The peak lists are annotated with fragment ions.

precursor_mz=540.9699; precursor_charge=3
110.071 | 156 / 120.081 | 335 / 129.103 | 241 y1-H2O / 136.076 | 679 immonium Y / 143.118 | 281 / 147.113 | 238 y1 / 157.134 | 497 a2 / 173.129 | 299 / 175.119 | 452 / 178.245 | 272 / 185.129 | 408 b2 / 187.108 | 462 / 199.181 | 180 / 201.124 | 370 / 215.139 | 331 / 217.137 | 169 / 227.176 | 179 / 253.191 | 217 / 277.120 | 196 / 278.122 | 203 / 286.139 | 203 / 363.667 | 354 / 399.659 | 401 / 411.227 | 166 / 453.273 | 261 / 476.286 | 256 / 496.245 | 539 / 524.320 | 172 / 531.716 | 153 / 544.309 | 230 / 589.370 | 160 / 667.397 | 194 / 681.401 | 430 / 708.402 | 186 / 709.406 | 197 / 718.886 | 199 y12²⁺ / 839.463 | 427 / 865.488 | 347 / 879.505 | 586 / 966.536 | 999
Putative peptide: LAAYYGC(cam)LLVRPPK, 60%

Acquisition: Sample origin: Moorella thermoacetica ATCC 39073. Proteins extracted with 1% SDS and 8 M urea, sonicated, trypsin digested, C18 spin column cleanup; EASY-nano-LC 1200 coupled to Orbitrap Fusion Lumos, DDA, label-free. Sample conditions: strain: ATCC 39073. Proteins were subjected to digestion with trypsin. Run on Orbitrap Fusion Lumos, fragmented with HCD.